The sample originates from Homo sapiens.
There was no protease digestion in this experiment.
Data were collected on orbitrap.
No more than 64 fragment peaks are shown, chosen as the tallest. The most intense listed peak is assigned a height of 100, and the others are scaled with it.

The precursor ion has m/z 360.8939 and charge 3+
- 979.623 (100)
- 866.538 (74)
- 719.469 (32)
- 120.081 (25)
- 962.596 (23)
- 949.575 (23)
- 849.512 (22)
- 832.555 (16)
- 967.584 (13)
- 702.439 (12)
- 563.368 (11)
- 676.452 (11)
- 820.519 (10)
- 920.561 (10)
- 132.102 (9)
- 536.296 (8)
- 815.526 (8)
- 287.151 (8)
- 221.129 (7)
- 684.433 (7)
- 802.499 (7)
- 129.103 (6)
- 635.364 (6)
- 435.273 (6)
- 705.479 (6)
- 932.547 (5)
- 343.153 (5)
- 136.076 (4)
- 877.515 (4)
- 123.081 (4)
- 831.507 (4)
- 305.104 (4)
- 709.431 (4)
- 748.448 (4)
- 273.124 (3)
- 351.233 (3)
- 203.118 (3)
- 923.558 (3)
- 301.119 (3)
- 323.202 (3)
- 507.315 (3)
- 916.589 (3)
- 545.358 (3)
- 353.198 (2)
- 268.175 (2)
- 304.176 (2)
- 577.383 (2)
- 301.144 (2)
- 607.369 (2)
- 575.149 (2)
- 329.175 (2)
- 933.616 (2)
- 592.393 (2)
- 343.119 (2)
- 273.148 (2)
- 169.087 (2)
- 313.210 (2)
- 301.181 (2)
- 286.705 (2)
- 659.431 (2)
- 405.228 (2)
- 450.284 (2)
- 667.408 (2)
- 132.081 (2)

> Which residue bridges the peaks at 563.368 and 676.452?
The gap is 113.084, which matches leucine or isoleucine (L/I), residue mass 113.084.

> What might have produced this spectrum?
TFRIKRFL, probability 99%

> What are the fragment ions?
120.081 [Imm-F]; 132.102 [y1]; 203.118 [b3^2+]; 221.129 [a2]; 304.176 [internal FR]; 405.228 [b3]; 435.273 [y3]; 545.358 [y4-18]; 563.368 [y4]; 659.431 [y5-17]; 676.452 [y5]; 815.526 [y6-17]; 832.555 [y6]; 932.547 [b7-17]; 949.575 [b7]; 962.596 [y7-17]; 979.623 [y7]

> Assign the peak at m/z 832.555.
The signal at m/z 832.555 corresponds to y6, namely the last 6 residues (RIKRFL), charge 1+.

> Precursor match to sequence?
The error is -0.5 ppm relative to the theoretical m/z of 360.8941.

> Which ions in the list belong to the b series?
b3 and b7.